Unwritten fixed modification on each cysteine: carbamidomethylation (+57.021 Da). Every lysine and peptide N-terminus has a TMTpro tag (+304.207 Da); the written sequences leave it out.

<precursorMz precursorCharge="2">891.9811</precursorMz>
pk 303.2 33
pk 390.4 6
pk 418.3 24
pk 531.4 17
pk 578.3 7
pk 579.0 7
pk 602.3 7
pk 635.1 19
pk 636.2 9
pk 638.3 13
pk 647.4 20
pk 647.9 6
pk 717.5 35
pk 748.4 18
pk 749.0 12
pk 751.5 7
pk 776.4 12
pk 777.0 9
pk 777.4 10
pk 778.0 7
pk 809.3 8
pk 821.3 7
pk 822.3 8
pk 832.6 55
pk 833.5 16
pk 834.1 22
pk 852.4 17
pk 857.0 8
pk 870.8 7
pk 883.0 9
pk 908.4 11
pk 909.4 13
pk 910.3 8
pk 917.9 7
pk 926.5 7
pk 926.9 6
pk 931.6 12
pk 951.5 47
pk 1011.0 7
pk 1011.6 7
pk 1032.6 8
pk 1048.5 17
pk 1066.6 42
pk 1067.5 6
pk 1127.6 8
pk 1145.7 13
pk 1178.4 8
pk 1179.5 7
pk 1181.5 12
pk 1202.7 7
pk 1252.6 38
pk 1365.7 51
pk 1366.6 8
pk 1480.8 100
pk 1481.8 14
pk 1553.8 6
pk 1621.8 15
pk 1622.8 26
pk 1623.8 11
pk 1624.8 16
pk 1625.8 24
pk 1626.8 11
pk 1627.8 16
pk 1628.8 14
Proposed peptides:
1. LIADDVTLGYDQR (secure, 99%)
Theoretical neutral mass: 1781.9484 Da
Share of listed intensity explained: 60%
From protein: ABC-type Fe3+-siderophore transport system, ATPase component (KY5_1686c, A0A291Q5I8)
Protein positions: 4-16
Neutral mass: 1781.948 Da
Order not fixed by the main ion series: Y10-D11, Q12-R13
Assigned peaks: 303.2 [y2] | 638.3 [y5] | 751.5 [y6] | 852.4 [y7] | 951.5 [y8] | 1066.6 [y9] | 1181.5 [y10] | 1252.6 [y11] | 1365.7 [y12] | 531.4 [b2] | 602.3 [b3] | 717.5 [b4] | 832.6 [b5] | 931.6 [b6] | 1032.6 [b7] | 1145.7 [b8] | 1202.7 [b9] | 1480.8 [b11] | 1048.5 [y9-H2O] | 1127.6 [b8-H2O] | 390.4 [a1] | 418.3 [b1 or y3] | 883.0 [precursor-H2O++] | 833.5 [b5 M+1] | 1067.5 [y9 M+1] | 1366.6 [y12 M+1] | 1481.8 [b11 M+1]

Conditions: Origin (species): Streptomyces formicae. Experimental condition: material: whole-cell biomass; medium: SFM agar; time: 5 days growth. Digested with trypsin. Tandem mass spectra were obtained on Orbitrap Eclipse by means of CID fragmentation. Fragment tolerance: 0.5 m/z.